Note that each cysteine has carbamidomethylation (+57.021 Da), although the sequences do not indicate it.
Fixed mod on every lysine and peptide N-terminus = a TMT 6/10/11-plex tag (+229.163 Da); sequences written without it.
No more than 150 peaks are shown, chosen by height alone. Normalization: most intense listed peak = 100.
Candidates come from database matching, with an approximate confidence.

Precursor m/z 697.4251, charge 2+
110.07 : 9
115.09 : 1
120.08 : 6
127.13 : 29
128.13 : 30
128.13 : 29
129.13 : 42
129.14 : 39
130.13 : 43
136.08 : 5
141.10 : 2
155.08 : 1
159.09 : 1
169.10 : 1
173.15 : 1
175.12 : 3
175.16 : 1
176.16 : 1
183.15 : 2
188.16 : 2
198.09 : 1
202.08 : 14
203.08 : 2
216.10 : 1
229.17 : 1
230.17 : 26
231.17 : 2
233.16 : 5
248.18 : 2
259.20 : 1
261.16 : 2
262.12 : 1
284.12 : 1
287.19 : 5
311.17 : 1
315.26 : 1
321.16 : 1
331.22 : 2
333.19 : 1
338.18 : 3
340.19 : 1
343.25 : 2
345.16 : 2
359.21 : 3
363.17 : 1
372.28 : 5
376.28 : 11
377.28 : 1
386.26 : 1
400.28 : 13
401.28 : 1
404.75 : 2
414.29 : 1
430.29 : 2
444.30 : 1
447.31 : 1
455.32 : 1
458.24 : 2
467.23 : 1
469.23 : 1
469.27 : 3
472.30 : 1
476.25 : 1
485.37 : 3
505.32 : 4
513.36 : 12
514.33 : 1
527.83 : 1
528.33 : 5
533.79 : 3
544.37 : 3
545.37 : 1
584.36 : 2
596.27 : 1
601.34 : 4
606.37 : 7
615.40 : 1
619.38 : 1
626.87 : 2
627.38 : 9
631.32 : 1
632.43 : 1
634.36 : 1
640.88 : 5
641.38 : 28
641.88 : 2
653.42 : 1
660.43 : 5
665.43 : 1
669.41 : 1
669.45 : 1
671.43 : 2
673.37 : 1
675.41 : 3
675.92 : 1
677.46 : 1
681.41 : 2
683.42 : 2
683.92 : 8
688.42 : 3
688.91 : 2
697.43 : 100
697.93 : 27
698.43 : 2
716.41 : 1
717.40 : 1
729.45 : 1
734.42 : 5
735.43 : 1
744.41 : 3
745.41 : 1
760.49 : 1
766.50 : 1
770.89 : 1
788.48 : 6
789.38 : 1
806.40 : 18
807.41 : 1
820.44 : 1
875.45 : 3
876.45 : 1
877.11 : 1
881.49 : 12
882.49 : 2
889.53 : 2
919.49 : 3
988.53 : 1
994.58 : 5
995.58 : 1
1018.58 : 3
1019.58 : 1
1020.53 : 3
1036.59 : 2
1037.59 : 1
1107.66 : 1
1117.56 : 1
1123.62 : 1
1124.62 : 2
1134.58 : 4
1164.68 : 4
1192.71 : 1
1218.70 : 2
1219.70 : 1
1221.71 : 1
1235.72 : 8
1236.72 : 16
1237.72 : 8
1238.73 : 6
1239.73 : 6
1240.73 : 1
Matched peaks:
imm F 120.08
reporter 127.13
reporter 128.13
reporter 128.13
reporter 129.13
reporter 129.14
reporter 130.13
tag ion 230.17
tag ion M+1 231.17
a1 259.20
b1 287.19
a2 372.28
y1 376.28
y1 M+1 377.28
b2 400.28
b2 M+1 401.28
a3 485.37
y2 505.32
b3 513.36
y3 606.37
a4 632.43
b4 660.43
prec-18^2 688.42
prec-17^2 688.91
prec^2 697.43
prec^2 M+1 697.93
prec^2 M+2 698.43
y4-18 716.41
y4-17 717.40
y4 734.42
y4 M+1 735.43
a5 760.49
b5 788.48
y5 881.49
y5 M+1 882.49
b6 889.53
y6 994.58
y6 M+1 995.58
b7 1018.58
b7 M+1 1019.58
y7 1107.66
Match: GLIFQTEK
Assignment confidence: 0.99
PTMs: only the fixed ones | Precursor error: -1.9 ppm | Matched intensity: 62% | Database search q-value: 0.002 | Cleavage: one end was not made by the enzyme | Stretches of unproven order: none

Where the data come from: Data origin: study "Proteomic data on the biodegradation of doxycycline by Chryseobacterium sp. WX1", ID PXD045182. The biological material was derived from Chryseobacterium sp. P567. The protease here was trypsin. Fragmentation: HCD; instrument: Orbitrap Exploris 480.